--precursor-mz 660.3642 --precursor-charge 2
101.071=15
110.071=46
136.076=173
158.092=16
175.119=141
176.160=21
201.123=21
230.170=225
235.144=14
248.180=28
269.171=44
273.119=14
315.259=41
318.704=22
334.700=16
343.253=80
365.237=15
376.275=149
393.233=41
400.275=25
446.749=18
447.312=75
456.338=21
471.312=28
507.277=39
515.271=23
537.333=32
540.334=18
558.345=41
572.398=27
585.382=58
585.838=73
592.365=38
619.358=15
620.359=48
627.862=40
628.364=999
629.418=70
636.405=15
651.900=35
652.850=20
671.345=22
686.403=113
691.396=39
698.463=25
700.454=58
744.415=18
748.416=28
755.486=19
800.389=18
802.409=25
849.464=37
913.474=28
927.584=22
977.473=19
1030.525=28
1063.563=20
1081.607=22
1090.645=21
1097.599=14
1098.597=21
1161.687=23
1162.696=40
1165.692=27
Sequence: (tmt)-LIELGM(ox)QDR
Confidence: 90%
Molecular formula: C53[13C]4H99N14[15N]O18S
Precursor error: +1.6 ppm
Explained intensity: 49%
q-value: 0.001
Protein: D-alanine--D-alanine ligase (ddl, A0A6P1ZBZ4)
Protein's organism: Oceanidesulfovibrio marinus
Precursor neutral mass: 1318.714 Da
Stretches of unproven order: M6-D8
Identified fragments:
101.071=15 (Q immonium)
110.071=46 (?)
136.076=173 (?)
158.092=16 (y1-17)
175.119=141 (y1)
176.160=21 (?)
201.123=21 (?)
230.170=225 (whole tag)
235.144=14 (?)
248.180=28 (?)
269.171=44 (?)
273.119=14 (y2-17)
315.259=41 (a1)
318.704=22 (?)
334.700=16 (?)
343.253=80 (b1)
365.237=15 (?)
376.275=149 (?)
393.233=41 (?)
400.275=25 (?)
446.749=18 (?)
447.312=75 (?)
456.338=21 (b2)
471.312=28 (?)
507.277=39 (?)
515.271=23 (?)
537.333=32 (?)
540.334=18 (?)
558.345=41 (?)
572.398=27 (?)
585.382=58 (b3)
585.838=73 (?)
592.365=38 (?)
619.358=15 (?)
620.359=48 (?)
627.862=40 (?)
628.364=999 (precursor-64^2+)
629.418=70 (?)
636.405=15 (?)
651.900=35 (?)
652.850=20 (?)
671.345=22 (y6-64)
686.403=113 (?)
691.396=39 (?)
698.463=25 (b4)
700.454=58 (?)
744.415=18 (?)
748.416=28 (?)
755.486=19 (b5)
800.389=18 (y7-64)
802.409=25 (?)
849.464=37 (?)
913.474=28 (y8-64)
927.584=22 (?)
977.473=19 (y8)
1030.525=28 (?)
1063.563=20 (?)
1081.607=22 (b8-64)
1090.645=21 (?)
1097.599=14 (?)
1098.597=21 (?)
1161.687=23 (?)
1162.696=40 (?)
1165.692=27 (?)
Looks chimeric with: (tmt)-YNLAGPVK(tmt)/2 at m/z 660.41, with 376.275 (y1); 507.277 (b2); 572.398 (y3); 620.359 (b3); 629.418 (y4); 691.396 (b4); 700.454 (y5); 748.416 (b5); 927.584 (y7)

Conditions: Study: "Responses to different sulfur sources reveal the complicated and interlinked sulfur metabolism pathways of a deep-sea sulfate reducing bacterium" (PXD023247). Derived from Oceanidesulfovibrio marinus. Experimental condition: run type: fraction series; strain: CS1; material: cells. Proteins were subjected to digestion with trypsin. The spectra come from Q Exactive Plus, and fragmentation was by HCD.